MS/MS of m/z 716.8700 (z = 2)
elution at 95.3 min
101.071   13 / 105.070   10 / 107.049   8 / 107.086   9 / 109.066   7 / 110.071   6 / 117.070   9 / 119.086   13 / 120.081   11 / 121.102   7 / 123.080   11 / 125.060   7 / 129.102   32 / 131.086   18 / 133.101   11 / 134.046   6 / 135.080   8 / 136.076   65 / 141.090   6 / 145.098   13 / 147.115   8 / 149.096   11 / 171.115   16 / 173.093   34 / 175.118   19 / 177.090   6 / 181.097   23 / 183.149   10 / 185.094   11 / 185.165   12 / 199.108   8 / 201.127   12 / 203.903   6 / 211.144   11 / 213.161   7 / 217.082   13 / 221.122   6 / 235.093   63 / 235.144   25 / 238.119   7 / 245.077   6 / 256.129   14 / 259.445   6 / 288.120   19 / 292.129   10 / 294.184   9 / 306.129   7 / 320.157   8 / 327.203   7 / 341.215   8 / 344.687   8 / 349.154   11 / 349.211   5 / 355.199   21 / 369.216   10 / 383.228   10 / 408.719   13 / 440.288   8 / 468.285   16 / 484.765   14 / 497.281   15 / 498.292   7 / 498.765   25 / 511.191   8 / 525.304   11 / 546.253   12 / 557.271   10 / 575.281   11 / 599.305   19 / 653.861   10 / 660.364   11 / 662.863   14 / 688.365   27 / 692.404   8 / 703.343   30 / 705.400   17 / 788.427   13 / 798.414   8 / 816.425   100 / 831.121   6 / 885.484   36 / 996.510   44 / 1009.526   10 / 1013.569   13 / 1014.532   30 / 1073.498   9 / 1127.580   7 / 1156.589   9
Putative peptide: IPSAVGYQPTLATD, 99%
Chemical formula: C64H101N15O22; Precursor mass error: +0.6 ppm; Bond coverage: 10 of 13; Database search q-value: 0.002; Taxon: Saccharomyces cerevisiae; Specificity: one end was not made by the enzyme
Fragment annotation: imm Q at 101.071 | y_1 at 134.046 | imm Y at 136.076 | a_2 at 183.149 | b_2 at 211.144 | y_2-H2O at 217.082 | y_2 at 235.093 | internal PSA-H2O at 238.119 | internal PSA at 256.129 | y_3-H2O at 288.120 | y_3 at 306.129 | internal GYQ at 349.154 | internal PSAV at 355.199 | b_4 at 369.216 | internal PTLA at 383.228 | a_5 at 440.288 | b_5 at 468.285 | b_6 at 525.304 | internal PSAVGY at 575.281 | y_6-H2O at 599.305 | b_7 at 688.365 | a_8 at 788.427 | b_8-H2O at 798.414 | b_8 at 816.425 | b_10-H2O at 996.510 | b_10 at 1014.532

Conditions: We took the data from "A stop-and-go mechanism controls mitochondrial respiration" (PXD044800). Taxon: Saccharomyces cerevisiae. Conditions of this sample: material: mitochondria. Proteins were subjected to digestion with trypsin. Instrument = Orbitrap Exploris 480.